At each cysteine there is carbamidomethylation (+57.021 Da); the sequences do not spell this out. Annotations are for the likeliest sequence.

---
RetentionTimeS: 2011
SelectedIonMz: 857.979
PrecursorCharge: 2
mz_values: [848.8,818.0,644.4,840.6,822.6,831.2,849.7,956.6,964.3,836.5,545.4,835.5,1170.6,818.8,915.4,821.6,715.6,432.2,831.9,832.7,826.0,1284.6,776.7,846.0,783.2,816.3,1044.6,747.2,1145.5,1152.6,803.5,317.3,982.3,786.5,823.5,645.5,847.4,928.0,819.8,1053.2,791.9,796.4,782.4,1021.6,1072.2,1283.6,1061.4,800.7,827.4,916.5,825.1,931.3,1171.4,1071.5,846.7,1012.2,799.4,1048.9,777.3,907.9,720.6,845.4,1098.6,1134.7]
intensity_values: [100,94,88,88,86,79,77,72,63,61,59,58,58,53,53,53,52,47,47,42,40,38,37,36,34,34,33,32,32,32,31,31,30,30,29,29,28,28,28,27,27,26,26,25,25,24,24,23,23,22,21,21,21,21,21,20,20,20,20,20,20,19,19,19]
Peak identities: 317.3 = y3, 432.2 = y4, 545.4 = y5, 644.4 = y6, 715.6 = y7, 786.5 = y8, 915.4 = y9, 1044.6 = y10, 1145.5 = y11, 1071.5 = b10, 1170.6 = b11, 1283.6 = b12, 782.4 = b7-H2O, 1152.6 = b11-H2O, 848.8 = p-H2O++, 645.5 = y6 iso1, 916.5 = y9 iso1
First choice: LITIETEEAAVIDGLK
Estimated confidence: 99%
Modifications: none
Molecular formula: C76H131N17O27
Taxon: Eubacterium limosum
Order taken from the database: L1-E5, G14-K16

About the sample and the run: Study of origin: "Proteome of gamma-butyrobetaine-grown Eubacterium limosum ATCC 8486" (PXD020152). Sample organism: Eubacterium limosum. Sample conditions: strain: ATCC 8486; genome: CP019962.1; material: cells; treatment: gamma-butyrobetaine as growth substrate; dose: 50 mM; medium: defined anaerobic low salt medium. The digesting enzyme was trypsin. The experiment used Orbitrap Fusion as its mass spectrometer. Low-resolution MS/MS; allow 0.5 m/z on fragment masses.